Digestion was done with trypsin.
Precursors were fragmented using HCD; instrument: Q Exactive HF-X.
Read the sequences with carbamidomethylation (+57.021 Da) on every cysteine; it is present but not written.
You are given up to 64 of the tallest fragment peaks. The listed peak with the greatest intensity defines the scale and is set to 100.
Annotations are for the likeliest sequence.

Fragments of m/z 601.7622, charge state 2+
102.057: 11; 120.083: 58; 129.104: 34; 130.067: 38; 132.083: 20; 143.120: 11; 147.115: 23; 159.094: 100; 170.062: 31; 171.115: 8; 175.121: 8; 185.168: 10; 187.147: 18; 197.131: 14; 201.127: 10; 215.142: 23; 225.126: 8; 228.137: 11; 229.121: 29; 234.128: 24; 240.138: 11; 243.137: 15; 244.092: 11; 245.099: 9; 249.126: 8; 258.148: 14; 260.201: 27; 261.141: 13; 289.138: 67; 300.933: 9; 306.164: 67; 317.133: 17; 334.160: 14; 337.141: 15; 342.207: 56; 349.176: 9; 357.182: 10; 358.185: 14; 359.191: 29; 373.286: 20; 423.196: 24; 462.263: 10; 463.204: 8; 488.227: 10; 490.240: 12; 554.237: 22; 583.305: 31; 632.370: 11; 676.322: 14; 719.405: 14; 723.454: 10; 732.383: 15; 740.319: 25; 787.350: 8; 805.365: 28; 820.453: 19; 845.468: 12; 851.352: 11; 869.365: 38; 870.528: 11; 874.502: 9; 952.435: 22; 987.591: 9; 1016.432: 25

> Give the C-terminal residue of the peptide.
Lysine, i.e. K.

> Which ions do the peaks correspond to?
{"147.115": "y1 +K", "423.196": "y3 +M(ox)E", "554.237": "y4 +M", "740.319": "y5 +W", "869.365": "y6 +E", "1016.432": "y7 +F", "334.160": "b2 +WF", "463.204": "b3 +E", "129.104": "y1-H2O", "258.148": "y2-H2O", "490.240": "y4-CH4SO", "676.322": "y5-CH4SO", "805.365": "y6-CH4SO", "851.352": "y6-H2O", "952.435": "y7-CH4SO", "306.164": "a2", "102.057": "imm. E", "120.083": "imm. F", "159.094": "imm. W"}

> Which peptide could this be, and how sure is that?
WFEWMM(ox)EK
Probability: 95%
Competing matches: none

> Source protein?
NADH:ubiquinone reductase (non-electrogenic) (CKN69_03465, A0A2R7ZTK3, Carnobacterium divergens), residues 513 to 520 (not unique: other genes encoding it, 1).

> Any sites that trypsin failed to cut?
The peptide contains none.